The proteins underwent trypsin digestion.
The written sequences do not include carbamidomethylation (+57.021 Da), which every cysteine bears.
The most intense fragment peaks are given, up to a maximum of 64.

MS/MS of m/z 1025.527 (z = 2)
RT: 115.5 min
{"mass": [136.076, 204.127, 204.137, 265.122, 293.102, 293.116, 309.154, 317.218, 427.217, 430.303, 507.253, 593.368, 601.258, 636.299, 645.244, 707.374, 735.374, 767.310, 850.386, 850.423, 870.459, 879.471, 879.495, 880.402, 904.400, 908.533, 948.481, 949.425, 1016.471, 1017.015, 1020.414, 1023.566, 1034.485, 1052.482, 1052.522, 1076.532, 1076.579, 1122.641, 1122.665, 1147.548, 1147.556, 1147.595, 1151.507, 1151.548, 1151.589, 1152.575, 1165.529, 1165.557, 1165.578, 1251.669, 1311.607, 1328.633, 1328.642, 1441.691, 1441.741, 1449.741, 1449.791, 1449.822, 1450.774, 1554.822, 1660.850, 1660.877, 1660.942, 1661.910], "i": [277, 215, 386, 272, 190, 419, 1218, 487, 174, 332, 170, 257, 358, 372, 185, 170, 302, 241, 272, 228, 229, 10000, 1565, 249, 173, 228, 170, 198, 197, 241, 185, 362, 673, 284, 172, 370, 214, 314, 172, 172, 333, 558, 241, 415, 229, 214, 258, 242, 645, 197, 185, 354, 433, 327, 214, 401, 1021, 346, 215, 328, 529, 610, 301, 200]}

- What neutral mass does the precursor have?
  The expression (m/z − 1.00728) × 2 evaluates to 2049.039 Da.

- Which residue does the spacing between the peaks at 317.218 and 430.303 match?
  The two peaks differ by 113.085; this matches leucine or isoleucine (L/I), residue mass 113.084.

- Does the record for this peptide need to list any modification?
  No.

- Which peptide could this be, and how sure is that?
  YEPPNPTEVDTTLYLIGK
Match confidence: 99%

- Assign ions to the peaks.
  136.076 imm. Y; 204.137 y2; 265.122 a2; 293.116 b2; 309.154 internal-PPN; 317.218 y3; 427.217 internal-PTEV; 430.303 y4; 507.253 internal-PPNPT; 593.368 y5; 601.258 b5; 636.299 internal-PPNPTE; 870.459 y16-H2O++; 879.471 y16++; 908.533 y8; 1017.015 p-NH3++; 1023.566 y9; 1122.641 y10; 1251.669 y11; 1449.791 y13; 1660.877 y15

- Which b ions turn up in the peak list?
  b2 and b5.

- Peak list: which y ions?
  y2, y3, y4, y5, y8, y9, y10, y11, y13, y15 and y16.

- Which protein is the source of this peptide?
  Leucine aminopeptidase (A0A345G0S4), residues 252 to 269 (other genes whose proteins hold it: 2).

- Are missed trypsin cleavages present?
  Missed cleavages: none.